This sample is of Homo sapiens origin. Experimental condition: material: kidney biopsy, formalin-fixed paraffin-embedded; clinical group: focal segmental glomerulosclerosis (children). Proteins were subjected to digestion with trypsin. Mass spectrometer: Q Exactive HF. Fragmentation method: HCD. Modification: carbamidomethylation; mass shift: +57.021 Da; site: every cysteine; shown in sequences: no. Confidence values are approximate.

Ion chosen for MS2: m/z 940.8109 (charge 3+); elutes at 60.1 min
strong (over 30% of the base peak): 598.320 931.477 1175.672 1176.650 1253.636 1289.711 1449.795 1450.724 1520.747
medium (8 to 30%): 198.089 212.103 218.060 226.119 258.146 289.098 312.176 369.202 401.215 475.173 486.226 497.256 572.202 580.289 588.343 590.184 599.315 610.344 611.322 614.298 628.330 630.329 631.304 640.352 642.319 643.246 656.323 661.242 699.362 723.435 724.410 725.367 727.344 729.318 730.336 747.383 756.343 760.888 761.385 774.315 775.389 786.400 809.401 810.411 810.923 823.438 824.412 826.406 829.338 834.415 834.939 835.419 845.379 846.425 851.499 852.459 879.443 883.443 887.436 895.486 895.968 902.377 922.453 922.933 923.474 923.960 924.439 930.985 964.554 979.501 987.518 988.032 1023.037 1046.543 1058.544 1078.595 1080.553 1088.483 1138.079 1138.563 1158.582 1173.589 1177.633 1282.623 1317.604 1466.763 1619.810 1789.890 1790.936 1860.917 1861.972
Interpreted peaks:
  312.176 y(2)
  369.202 y(3)
  497.256 y(4)
  610.344 y(5)
  723.435 y(6)
  851.499 y(7)
  964.554 y(8)
  1078.595 y(9)
  1175.672 y(10)
  588.343 y(10)(2+)
  1289.711 y(11)
  725.367 y(12)(2+)
  1520.747 y(13)
  760.888 y(13)(2+)
  810.411 y(14)(2+)
  895.486 y(16)(2+)
  930.985 y(17)(2+)
  1023.037 y(19)(2+)
  1080.553 y(20)(2+)
  1138.079 y(21)(2+)
  1173.589 y(22)(2+)
  1253.636 y(23)(2+)
  258.146 b(3)
  1088.483 b(12)
  643.246 b(7)-H2O
  1282.623 b(14)-H2O
  289.098 internal AGC
  761.385 y(13)(2+)+i
Candidates, best first: {"SVAGCADDALAGLVACNPNLQLLQGHR": "99%"}
PTMs: only the fixed ones | Precursor error: +10.7 ppm | Share of listed intensity explained: 38% | Protein's organism: Homo sapiens | Neutral mass: 2819.411 Da